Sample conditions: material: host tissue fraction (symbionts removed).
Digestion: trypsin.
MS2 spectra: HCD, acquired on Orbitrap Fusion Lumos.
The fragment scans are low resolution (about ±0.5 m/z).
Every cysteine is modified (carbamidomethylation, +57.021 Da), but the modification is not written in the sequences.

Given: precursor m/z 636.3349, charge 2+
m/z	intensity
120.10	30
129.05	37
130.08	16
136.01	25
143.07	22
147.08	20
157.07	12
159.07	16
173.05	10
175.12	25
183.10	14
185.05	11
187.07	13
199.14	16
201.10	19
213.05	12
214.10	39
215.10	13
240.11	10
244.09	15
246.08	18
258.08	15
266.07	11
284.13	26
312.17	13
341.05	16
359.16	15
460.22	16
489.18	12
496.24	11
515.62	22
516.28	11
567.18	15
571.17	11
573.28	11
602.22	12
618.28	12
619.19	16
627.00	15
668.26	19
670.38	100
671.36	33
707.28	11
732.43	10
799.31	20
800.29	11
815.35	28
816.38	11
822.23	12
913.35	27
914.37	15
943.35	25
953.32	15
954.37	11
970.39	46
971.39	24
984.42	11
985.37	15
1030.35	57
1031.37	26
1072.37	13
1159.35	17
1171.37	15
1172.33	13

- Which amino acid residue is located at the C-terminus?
  Arginine, symbol R.

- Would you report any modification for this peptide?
  Yes, as follows: acetylation on the N-terminus.

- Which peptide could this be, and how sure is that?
  (ac)-ASTGNEPLTLAR [high]

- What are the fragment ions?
  175.12 [y(1)]; 246.08 [y(2)]; 460.22 [y(4)]; 573.28 [y(5)]; 670.38 [y(6)]; 799.31 [y(7)]; 970.39 [y(9)]; 201.10 [b(2)]; 602.22 [b(6)]; 157.07 [y(1)-H2O]; 183.10 [b(2)-H2O]; 284.13 [b(3)-H2O]; 341.05 [b(4)-H2O]; 173.05 [a(2)]; 359.16 [y(3) or b(4)]; 913.35 [y(8) or b(9)]; 671.36 [y(6) 13C]; 800.29 [y(7) 13C]; 971.39 [y(9) 13C]

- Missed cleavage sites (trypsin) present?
  None present.

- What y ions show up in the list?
  y1, y2, y4, y5, y6, y7 and y9.

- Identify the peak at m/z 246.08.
  The ion y(2) gives the peak at m/z 246.08; it corresponds to the last 2 residues (AR), charge 1+.

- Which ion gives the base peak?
  The identity of the m/z 670.38 peak is y(6): the last 6 residues (PLTLAR), charge 1+.